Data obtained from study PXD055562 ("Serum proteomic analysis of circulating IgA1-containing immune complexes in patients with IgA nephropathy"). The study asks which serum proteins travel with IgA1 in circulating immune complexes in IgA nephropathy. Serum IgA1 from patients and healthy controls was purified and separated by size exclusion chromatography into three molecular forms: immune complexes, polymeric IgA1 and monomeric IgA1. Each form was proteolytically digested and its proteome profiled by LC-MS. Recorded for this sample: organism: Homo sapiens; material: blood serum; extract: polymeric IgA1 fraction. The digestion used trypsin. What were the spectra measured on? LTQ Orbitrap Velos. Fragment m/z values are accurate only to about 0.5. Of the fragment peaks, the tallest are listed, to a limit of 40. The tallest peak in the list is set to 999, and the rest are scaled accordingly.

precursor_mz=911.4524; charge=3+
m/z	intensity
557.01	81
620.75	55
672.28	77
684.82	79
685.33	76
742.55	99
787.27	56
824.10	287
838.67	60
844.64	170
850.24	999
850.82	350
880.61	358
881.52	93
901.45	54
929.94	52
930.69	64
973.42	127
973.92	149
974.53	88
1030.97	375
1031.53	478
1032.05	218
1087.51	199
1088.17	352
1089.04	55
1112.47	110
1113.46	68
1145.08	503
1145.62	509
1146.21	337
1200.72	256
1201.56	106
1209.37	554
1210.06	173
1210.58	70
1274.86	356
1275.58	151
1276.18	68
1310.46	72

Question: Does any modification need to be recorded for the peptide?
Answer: No.

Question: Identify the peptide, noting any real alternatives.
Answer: LAMQDIDSVIYDGAKPNPSVENVEK [near certain, 99%]

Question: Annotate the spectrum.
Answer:
mz,ion
557.01,y10++
672.28,b6
684.82,y13++
742.55,y14++
824.10,y15++
850.24,y23+++
880.61,y16++
901.45,y8
929.94,y17++
973.92,y18++
1030.97,y19++
1087.51,y20++
1112.47,y10
1113.46,y10 iso1
1145.08,y21++
1209.37,y22++
1274.86,y23++
1310.46,y24++

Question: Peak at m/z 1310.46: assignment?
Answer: That's y24++ at m/z 1310.46, in other words the last 24 residues (AMQDIDSVIYDGAKPNPSVENVEK), charge 2+.

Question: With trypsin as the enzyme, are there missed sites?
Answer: The peptide contains none.